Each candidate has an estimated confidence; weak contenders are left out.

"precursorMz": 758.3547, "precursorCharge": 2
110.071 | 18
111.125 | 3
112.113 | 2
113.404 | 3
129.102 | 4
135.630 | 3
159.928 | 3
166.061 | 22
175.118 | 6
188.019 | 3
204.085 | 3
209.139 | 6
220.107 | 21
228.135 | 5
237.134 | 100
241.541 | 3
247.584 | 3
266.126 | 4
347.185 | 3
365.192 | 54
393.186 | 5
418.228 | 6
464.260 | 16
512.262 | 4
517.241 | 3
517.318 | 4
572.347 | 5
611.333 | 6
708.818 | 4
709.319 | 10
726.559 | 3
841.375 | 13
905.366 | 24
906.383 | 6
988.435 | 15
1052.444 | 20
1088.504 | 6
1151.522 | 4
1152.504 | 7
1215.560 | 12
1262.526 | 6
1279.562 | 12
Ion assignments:
b2	237.134
b3	365.192
y9	1052.444
Imm-H	110.071
b4	464.260
y8-CH4SO	841.375
y11	1279.562
y1	175.118
b5	611.333
a2	209.139
internal QV	228.135
internal HQVF	512.262
y10	1151.522
internal HQ	266.126
y12^2	708.818
b3-H2O	347.185
Proposed peptides:
- VHQVFPEEGNM(ox)GR	99%
Chemical formula: C64H98N20O21S
Monoisotopic mass: 1514.6936 Da
Cleavages seen: 6 of 12
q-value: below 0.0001
Protein match: Uncharacterized protein (TRIADDRAFT_33763, B3SD55)
Location: 224-236
Neutral mass: 1514.695 Da
Order not fixed by the main ion series: P6-G12

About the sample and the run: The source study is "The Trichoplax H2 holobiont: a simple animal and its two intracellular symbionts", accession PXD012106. Organism: Trichoplax sp. H2. The sample was digested using trypsin. The peptide ions were fragmented by HCD; the mass spectrometer was Q Exactive.